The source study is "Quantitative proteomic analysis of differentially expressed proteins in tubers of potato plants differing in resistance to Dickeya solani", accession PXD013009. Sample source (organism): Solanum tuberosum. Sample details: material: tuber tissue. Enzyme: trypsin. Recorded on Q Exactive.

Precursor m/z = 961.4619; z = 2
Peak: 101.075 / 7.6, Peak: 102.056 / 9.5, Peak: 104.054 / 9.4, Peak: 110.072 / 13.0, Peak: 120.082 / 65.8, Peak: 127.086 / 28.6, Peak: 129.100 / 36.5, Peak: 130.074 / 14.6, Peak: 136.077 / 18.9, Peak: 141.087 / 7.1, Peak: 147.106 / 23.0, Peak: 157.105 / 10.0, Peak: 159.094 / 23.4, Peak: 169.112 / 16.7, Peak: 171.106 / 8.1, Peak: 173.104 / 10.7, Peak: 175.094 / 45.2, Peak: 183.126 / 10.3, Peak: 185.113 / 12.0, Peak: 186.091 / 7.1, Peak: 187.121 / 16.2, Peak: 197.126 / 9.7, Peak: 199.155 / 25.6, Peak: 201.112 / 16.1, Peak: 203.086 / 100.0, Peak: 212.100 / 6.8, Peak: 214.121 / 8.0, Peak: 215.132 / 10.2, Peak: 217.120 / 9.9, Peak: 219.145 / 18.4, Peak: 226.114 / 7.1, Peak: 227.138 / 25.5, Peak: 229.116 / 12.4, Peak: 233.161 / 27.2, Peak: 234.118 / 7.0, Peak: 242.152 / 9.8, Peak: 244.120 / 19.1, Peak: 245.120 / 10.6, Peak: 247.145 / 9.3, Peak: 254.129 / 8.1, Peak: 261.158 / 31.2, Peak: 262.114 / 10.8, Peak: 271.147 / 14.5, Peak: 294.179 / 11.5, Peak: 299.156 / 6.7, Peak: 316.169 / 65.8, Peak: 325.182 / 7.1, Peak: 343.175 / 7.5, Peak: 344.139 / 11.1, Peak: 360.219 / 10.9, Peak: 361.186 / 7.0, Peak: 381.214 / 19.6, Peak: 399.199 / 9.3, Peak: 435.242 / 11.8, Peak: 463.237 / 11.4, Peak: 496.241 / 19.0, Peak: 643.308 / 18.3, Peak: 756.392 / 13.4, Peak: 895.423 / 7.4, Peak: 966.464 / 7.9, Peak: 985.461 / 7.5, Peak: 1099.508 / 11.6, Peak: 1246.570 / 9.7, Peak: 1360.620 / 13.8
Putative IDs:
- AMLFVNFNNDLFDSFK - 99%
PTMs: none; Formula: C90H128N20O25S; Monoisotopic mass: 1920.9080 Da; Error: +0.6 ppm; Intensity explained: 37%; Cleavages seen: 12 of 15; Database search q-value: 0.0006; Measured neutral mass: 1920.909 Da; Order taken from the database: A1-M2, N9-D10, F15-K16
Peak assignments: {"104.054": "M immonium", "120.082": "F immonium", "203.086": "b2", "294.179": "y2", "316.169": "b3", "361.186": "internal FVN", "381.214": "y3", "435.242": "a4", "463.237": "b4", "496.241": "y4", "643.308": "y5", "756.392": "y6", "985.461": "y8", "1099.508": "y9", "1246.570": "y10", "1360.620": "y11"}